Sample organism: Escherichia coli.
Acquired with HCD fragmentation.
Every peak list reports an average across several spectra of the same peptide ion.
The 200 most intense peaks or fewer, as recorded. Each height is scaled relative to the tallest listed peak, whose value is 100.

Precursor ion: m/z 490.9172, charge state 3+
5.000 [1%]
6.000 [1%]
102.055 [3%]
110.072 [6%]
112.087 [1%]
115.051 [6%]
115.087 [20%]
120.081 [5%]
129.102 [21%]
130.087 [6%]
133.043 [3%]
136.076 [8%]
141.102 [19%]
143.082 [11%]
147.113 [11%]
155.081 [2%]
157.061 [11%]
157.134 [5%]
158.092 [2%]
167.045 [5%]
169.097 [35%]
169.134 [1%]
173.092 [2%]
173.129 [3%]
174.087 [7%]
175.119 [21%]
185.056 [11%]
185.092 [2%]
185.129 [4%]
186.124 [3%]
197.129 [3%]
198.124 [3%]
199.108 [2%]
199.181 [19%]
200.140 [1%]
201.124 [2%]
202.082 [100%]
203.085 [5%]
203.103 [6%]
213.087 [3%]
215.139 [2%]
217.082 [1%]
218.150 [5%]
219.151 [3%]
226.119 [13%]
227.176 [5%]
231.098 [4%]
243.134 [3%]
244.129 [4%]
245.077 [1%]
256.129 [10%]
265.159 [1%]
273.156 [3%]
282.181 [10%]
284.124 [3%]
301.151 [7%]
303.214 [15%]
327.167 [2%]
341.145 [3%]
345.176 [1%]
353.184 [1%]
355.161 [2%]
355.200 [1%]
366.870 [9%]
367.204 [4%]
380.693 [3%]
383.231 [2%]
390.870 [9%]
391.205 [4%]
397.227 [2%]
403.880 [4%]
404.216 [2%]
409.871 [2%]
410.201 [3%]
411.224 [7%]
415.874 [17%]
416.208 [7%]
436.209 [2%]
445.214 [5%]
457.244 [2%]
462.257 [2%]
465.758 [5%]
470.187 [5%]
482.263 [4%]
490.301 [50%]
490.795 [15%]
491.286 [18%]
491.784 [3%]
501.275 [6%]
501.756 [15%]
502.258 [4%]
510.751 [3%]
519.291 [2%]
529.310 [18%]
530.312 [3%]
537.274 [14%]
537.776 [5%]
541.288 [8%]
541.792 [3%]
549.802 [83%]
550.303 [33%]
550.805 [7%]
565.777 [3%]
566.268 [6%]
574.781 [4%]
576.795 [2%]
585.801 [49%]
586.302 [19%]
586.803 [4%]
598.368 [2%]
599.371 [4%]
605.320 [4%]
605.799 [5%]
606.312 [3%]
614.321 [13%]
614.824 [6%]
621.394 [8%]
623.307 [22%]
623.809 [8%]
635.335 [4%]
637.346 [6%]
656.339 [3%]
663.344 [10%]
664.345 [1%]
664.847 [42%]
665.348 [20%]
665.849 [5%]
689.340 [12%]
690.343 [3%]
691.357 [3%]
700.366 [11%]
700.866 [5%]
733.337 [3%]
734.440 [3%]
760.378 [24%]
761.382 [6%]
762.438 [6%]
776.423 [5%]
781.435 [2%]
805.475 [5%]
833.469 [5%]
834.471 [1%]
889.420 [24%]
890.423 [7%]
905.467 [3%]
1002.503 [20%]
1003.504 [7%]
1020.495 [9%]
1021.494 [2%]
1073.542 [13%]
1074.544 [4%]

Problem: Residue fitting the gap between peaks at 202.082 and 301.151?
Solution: The separation is 99.069, consistent with valine (V) at residue mass 99.068.

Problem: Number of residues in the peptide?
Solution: Number of residues: 13.

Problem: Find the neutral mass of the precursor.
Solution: The value is 1469.730 Da, the product of (m/z − 1.00728) and 3.

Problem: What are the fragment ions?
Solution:
ion	m/z
y_1 +R	175.12
y_2 +K	303.21
y_4 +PQ(deam)	529.31
y_4²⁺	265.16
y_5 +C(cam)	689.34
y_5²⁺	345.18
y_6 +A	760.38
y_6²⁺	380.69
y_7 +E	889.42
y_7²⁺	445.21
y_8 +L	1002.50
y_8²⁺	501.76
y_9 +A	1073.54
y_9²⁺	537.27
y_10²⁺ +P	585.80
y_10³⁺	390.87
y_11²⁺ +V	635.34
b_2 +SN	202.08
b_3 +V	301.15
y_1-NH3	158.09
y_7-H2O²⁺	436.21
y_10-H2O²⁺	576.80
b_2-NH3	185.06
b_3-NH3	284.12
a_2	174.09
a_3	273.16
int. PAL	282.18
int. PQ(deam)K	355.20
int. PALE	411.22
int. PALEA	482.26
imm. E	102.06
imm. R-NH3	112.09
imm. C(cam)	133.04
b_2 isotope	203.09
y_10³⁺ isotope	391.21
y_8²⁺ isotope	502.26
y_4 isotope	530.31
y_9²⁺ isotope	537.78
y_10²⁺ isotope	586.30
y_10²⁺ 2nd isotope	586.80
y_5 isotope	690.34
y_5 2nd isotope	691.36
y_6 isotope	761.38
y_7 isotope	890.42
y_8 isotope	1003.50
y_9 isotope	1074.54

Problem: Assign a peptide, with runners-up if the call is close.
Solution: {"SNVPALEAC(cam)PQ(deam)KR": "99%"}